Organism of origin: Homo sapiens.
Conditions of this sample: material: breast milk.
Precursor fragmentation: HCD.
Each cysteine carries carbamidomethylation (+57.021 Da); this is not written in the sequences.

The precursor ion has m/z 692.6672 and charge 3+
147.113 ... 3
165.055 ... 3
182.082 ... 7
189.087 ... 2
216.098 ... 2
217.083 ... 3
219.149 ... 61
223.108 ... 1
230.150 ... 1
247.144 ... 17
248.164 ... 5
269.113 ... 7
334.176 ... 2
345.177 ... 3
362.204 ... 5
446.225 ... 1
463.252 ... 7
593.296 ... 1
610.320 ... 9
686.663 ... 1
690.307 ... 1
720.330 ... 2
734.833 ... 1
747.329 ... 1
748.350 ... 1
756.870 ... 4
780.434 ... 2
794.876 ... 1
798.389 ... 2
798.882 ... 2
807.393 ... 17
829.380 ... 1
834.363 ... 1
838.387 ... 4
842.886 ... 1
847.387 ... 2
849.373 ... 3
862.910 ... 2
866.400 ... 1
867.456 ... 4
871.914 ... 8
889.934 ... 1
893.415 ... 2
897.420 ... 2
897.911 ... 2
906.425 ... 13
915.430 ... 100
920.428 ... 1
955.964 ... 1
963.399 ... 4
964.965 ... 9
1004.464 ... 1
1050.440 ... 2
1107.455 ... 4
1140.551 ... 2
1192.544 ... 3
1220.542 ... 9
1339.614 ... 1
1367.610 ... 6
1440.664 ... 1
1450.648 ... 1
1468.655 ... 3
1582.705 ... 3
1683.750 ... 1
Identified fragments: y1 +K (147.113); y2 +T (248.164); y3 +N (362.204); y4 +T (463.252); y5 +F (610.320); y8 +SGI (867.456); y11 +GSE (1140.551); y14++ +ESR (756.870); y15++ +T (807.393); y16++ +E (871.914); y17++ +S (915.430); y18++ +V (964.965); b2 +FV (247.144); b3 +S (334.176); y2-H2O (230.150); y3-NH3 (345.177); y4-NH3 (446.225); y5-NH3 (593.296); y14-NH3++ (748.350); y15-H2O++ (798.389); y15-NH3++ (798.882); y16-H2O++ (862.910); y18-H2O++ (955.964); a2 (219.149); precursor-H2O+++ (686.663); int(SE-CO) (189.087); int(TN) (216.098); int(SE) (217.083)
Ranking:
1. FVSETESRGSESGIFTNTK (confidence 99%)
Modified residues: none | Theoretical neutral mass: 2074.9807 Da | Precursor error: -0.5 ppm | Bond coverage: 12 of 18 | Protein match: Fibrinogen alpha chain (FGA, P02671) | Location: 540-558 | Residues the ladder does not order: E6-R8, G9-E11, S12-I14